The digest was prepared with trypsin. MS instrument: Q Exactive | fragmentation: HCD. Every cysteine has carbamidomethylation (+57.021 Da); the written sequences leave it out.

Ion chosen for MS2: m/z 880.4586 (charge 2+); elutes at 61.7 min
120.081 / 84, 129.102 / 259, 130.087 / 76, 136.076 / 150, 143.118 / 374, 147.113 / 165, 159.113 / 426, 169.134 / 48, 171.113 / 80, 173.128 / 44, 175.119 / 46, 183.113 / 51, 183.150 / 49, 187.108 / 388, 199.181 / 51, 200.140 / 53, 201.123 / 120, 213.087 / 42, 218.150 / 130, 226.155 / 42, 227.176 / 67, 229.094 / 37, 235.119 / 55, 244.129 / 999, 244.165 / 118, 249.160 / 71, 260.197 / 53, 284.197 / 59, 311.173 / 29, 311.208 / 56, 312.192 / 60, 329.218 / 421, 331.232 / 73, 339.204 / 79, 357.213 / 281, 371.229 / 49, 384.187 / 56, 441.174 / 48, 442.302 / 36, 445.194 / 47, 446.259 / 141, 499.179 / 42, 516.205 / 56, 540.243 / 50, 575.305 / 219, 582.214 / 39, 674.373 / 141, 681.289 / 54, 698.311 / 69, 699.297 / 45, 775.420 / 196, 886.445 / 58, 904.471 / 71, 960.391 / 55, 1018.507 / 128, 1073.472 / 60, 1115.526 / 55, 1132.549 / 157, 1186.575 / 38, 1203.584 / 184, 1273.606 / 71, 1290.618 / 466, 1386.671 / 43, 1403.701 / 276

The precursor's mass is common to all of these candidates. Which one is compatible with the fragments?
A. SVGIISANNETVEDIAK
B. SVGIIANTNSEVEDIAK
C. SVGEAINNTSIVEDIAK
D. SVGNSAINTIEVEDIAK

A.

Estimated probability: 0.99
Peak identities: 147.113 y1 +K; 218.150 y2 +A; 331.232 y3 +I; 446.259 y4 +D; 575.305 y5 +E; 674.373 y6 +V; 775.420 y7 +T; 904.471 y8 +E; 1018.507 y9 +N; 1132.549 y10 +N; 1203.584 y11 +A; 1290.618 y12 +S; 1403.701 y13 +I; 187.108 b2 +SV; 244.129 b3 +G; 357.213 b4 +I; 129.102 y1-H2O; 130.087 y1-NH3; 200.140 y2-H2O; 201.123 y2-NH3; 886.445 y8-H2O; 1115.526 y10-NH3; 1386.671 y13-NH3; 339.204 b4-H2O; 159.113 a2; 329.218 a4; 143.118 internal GI-CO; 171.113 internal GI; 199.181 internal II-CO; 227.176 internal II; 229.094 internal NN; 284.197 internal GII; 371.229 internal GIIS; 445.194 internal TVED